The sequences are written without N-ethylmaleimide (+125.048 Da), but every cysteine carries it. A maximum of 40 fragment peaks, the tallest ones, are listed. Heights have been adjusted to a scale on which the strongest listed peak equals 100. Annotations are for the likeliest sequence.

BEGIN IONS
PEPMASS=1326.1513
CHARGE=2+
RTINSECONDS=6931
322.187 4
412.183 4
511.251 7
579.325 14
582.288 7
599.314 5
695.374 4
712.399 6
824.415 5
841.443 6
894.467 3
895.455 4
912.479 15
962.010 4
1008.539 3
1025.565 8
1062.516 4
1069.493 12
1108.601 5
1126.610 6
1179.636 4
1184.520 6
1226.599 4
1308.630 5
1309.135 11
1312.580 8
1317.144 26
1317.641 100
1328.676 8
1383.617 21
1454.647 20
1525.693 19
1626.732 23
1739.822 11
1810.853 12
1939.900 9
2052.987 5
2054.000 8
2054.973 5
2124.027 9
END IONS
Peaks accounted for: 322.187 is y2; 579.325 is y4; 1069.493 is y9; 1184.520 is y10; 1312.580 is y11; 1383.617 is y12; 1454.647 is y13; 1525.693 is y14; 1626.732 is y15; 1739.822 is y16; 1810.853 is y17; 1939.900 is y18; 2052.987 is y19; 2124.027 is y20; 1062.516 is y20(2+); 1226.599 is y23(2+); 599.314 is b6; 712.399 is b7; 841.443 is b8; 912.479 is b9; 1025.565 is b10; 1126.610 is b11; 412.183 is b4-NH3; 511.251 is b5-NH3; 582.288 is b6-NH3; 695.374 is b7-NH3; 824.415 is b8-NH3; 894.467 is b9-H2O; 895.455 is b9-NH3; 1008.539 is b10-NH3; 1108.601 is b11-H2O; 1179.636 is b12-H2O; 2054.973 is b21-H2O; 1317.144 is precursor-H2O(2+); 1317.641 is precursor-NH3(2+); 2054.000 is y19+i
Interpretation: QATQVALEALTAAAQDNSSSDEKFR (confidence 99%)
Intensity explained: 94%
Backbone bonds with an ion: 15 of 24
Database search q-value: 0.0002
Protein match: T-complex protein 1 subunit beta (CCT2, Q9W392)
Protein positions: 132-156
Neutral mass: 2650.288 Da
Residues whose order the peaks leave open: Q1-A2, T3-V5, N17-D21, E22-K23, F24-R25

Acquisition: Biological source: Drosophila melanogaster. Recorded for this sample: strain: S2R+; material: cells; silac mix: Hakai knockdown (heavy) vs lacZ control knockdown (light), forward. enzyme=trypsin. Measured on Q Exactive Plus (HCD).